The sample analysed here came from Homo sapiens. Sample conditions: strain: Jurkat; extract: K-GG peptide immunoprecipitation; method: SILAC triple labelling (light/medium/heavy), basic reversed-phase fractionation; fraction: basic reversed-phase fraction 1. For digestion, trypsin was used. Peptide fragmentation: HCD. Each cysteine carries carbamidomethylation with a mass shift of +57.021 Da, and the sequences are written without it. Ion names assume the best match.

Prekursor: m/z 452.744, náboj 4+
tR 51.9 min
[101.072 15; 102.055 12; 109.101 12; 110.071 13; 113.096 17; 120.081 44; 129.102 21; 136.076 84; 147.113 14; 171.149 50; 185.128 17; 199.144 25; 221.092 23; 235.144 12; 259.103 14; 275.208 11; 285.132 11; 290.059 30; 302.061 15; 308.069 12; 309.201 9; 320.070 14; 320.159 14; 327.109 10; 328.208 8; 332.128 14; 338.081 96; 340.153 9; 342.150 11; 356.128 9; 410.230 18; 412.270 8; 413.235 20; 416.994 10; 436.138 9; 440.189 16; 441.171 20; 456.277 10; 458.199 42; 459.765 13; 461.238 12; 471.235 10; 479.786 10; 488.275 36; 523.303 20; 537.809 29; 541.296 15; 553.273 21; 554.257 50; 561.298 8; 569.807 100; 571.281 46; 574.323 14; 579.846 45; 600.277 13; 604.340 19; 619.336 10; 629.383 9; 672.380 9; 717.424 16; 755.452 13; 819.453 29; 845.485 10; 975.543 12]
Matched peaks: y1 +K (147.11); y2 +K (275.21); y3 +H (412.27); y5 +M(ox)L (672.38); y6 +F (819.45); y6^2 (410.23); y7^2 +V (459.77); y8 +G (975.54); y8^2 (488.28); y9^2 +Y (569.81); y10^2 +V (619.34); y10^3 (413.24); b5 (458.20); b6 +I (571.28); y1-H2O (129.10); y6-CH4SO (755.45); y8-CH4SO^2 (456.28); y9-CH4SO^2 (537.81); y9-NH3^2 (561.30); b5-H2O (440.19); b5-NH3 (441.17); b6-H2O (553.27); b6-NH3 (554.26); a1 (101.07); internal YG (221.09); internal SGN (259.10); internal VYG (320.16); imm(H) (110.07); imm(F) (120.08); imm(Y) (136.08)
Call: QASGNIVYGVFM(ox)LHKK
Assignment confidence: 99%
Other possibilities: n/a
Elemental formula: C82H130N22O22S
Share of listed intensity explained: 56%
Bonds covered: 10 of 15